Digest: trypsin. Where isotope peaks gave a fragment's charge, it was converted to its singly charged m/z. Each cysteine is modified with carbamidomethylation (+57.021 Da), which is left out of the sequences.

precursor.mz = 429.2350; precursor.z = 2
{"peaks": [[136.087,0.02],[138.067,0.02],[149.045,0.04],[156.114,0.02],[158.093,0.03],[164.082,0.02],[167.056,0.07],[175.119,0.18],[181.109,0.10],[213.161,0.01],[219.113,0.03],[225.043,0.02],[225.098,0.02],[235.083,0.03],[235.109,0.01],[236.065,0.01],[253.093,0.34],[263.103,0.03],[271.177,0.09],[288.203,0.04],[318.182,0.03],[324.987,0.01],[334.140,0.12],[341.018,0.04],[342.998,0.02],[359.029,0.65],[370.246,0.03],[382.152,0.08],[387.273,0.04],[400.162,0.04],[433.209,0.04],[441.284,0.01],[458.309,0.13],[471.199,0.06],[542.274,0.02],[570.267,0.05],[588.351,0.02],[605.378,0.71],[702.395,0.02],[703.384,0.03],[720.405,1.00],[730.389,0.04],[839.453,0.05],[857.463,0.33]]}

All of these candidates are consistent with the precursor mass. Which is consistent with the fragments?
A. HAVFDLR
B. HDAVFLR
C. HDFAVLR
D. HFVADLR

Choice C (HDFAVLR).

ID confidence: 0.99
Ion assignments:
158.09 y1-NH3
175.12 y1
213.16 internal VL
219.11 internal FA
225.10 a2
235.08 b2-H2O
235.11 internal DF-CO
253.09 b2
263.10 internal DF
271.18 y2-NH3
288.20 y2
318.18 internal FAV
334.14 internal DFA
370.25 y3-NH3
382.15 b3-H2O
387.27 y3
400.16 b3
433.21 internal DFAV
441.28 y4-NH3
458.31 y4
471.20 b4
542.27 a5
570.27 b5
588.35 y5-NH3
605.38 y5
702.40 y6-H2O
703.38 y6-NH3
720.41 y6
857.46 precursor